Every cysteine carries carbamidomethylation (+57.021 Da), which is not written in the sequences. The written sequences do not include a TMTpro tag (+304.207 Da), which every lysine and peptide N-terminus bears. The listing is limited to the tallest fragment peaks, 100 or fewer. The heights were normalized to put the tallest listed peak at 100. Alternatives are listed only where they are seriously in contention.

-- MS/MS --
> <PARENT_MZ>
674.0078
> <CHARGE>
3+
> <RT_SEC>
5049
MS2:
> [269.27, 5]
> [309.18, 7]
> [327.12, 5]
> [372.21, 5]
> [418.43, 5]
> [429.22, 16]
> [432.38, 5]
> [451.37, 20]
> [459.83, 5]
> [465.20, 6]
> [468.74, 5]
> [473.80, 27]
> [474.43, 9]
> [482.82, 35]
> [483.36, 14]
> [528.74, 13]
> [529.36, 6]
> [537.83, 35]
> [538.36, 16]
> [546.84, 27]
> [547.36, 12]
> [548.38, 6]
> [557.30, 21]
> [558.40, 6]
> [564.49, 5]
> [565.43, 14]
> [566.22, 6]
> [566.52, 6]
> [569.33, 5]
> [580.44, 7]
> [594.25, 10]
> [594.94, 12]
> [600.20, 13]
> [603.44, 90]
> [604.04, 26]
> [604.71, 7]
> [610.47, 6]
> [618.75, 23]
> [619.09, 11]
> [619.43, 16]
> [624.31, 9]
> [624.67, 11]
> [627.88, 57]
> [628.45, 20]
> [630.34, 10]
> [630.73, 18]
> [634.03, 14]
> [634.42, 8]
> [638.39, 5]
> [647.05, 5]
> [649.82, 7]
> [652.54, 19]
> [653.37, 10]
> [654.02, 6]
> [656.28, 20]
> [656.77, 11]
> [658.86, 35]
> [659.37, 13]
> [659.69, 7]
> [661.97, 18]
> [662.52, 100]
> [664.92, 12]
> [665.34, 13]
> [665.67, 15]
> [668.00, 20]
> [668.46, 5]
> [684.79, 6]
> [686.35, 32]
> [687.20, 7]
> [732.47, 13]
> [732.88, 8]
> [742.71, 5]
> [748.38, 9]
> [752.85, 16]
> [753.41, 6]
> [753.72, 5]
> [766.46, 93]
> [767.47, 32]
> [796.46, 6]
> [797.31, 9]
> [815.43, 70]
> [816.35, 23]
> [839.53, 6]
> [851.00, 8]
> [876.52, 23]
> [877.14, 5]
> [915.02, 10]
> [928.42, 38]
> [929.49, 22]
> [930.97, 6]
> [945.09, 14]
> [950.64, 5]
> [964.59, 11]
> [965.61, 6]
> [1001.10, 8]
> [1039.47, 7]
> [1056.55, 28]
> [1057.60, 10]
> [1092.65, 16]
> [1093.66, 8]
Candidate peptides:
  LSFNPTQLEEQCHI - 99%
Chemical formula: C82[13C]7H139N21[15N]2O28S | Theoretical neutral mass: 2019.0056 Da | Precursor error: -2.0 ppm | Share of listed intensity explained: 53% | Protein: Beta-lactoglobulin (LGB, P02754) | Position in protein: 165-178 | Precursor neutral mass: 2019.002 Da | Order taken from the database: S2-F3, P5-T6
Ions assigned:
269.27,y2
429.22,y3
557.30,y4
686.35,y5
815.43,y6
928.42,y7
1056.55,y8
528.74,y8^2+
627.88,y10^2+
684.79,y11^2+
418.43,b1
652.54,b3
766.46,b4
964.59,b6
482.82,b6^2+
1092.65,b7
546.84,b7^2+
603.44,b8^2+
732.47,b10^2+
796.46,b11^2+
876.52,b12^2+
945.09,b13^2+
1039.47,y8-NH3
634.42,b3-H2O
537.83,b7-H2O^2+
658.86,b9-H2O^2+
558.40,y4 isotope
653.37,b3 isotope
687.20,y5 isotope
767.47,b4 isotope
816.35,y6 isotope
929.49,y7 isotope
965.61,b6 isotope
1057.60,y8 isotope
1093.66,b7 isotope

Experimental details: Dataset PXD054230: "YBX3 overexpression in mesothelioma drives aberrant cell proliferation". The sample material stems from Homo sapiens. Sample details: material: cultured cells; extract: OOPS interface (RNA-bound proteins); mixed conditions: mesothelioma patient-derived cell lines 7T, 8T, 13T and healthy primary control cells. The protein sample was treated with trypsin for digestion. Instrument: Orbitrap Fusion Lumos (fragmentation by CID). The fragment scans are low resolution (about ±0.5 m/z).